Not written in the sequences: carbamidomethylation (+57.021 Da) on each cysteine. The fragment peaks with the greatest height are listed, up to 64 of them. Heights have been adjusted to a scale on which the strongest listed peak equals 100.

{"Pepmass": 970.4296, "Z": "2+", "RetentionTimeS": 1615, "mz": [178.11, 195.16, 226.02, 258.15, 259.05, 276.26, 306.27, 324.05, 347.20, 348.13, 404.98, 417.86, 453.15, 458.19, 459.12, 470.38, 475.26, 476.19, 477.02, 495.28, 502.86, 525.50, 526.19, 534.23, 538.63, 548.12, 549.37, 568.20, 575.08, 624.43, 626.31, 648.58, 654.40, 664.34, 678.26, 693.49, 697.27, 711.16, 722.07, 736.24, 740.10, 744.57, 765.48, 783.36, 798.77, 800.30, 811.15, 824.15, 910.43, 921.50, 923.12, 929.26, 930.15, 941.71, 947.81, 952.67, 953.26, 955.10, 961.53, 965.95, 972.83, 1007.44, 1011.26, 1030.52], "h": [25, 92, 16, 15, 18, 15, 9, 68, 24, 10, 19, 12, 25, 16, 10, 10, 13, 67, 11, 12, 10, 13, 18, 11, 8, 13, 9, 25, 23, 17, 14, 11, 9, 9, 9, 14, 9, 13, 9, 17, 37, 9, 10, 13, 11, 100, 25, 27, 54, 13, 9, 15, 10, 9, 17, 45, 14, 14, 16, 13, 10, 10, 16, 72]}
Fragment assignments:
y_2 +EK 276.26
y_3 +E 404.98
y_4 +A 476.19
y_5 +V 575.08
y_7 +PQ 800.30
y_8 +E 929.26
y_9 +T 1030.52
b_2 +GH 195.16
b_3 +E 324.05
b_4 +E 453.15
b_5 +N[Deamidated] 568.20
b_7 +GD 740.10
b_8 +A 811.15
b_9 +V 910.43
b_10 +T 1011.26
y_2-NH3 259.05
y_4-H2O 458.19
b_7-H2O 722.07
y_7-NH3 or a_8 783.36
precursor-H2O²⁺ 961.53
y_4 13C 477.02
y_8 13C 930.15
Rank 1: GHEEN[Deamidated]GDAVTEPQVAEEK
Conf.: confident
Elemental formula: C79H122N22O35
Calculated monoisotopic mass: 1938.8443 Da
Bonds covered: 13 of 17
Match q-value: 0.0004
Protein: ATP-binding cassette sub-family F member 2 (Abcf2, Q99LE6)
Position in protein: 26-43
Species: Mus musculus

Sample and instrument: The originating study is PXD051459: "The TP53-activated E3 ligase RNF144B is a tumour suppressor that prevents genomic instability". In terms of species, the sample is from Mus musculus. Sample details: material: oncogene-expressing (E1A, HRas G12V) mouse embryonic fibroblasts; genotype: Rnf144b knockdown (shRNA); medium: DMEM with 10% FBS. Peptides were produced with trypsin as the protease. Which instrument and fragmentation? Orbitrap Eclipse and HCD. Expect fragment mass errors of up to 0.5 m/z.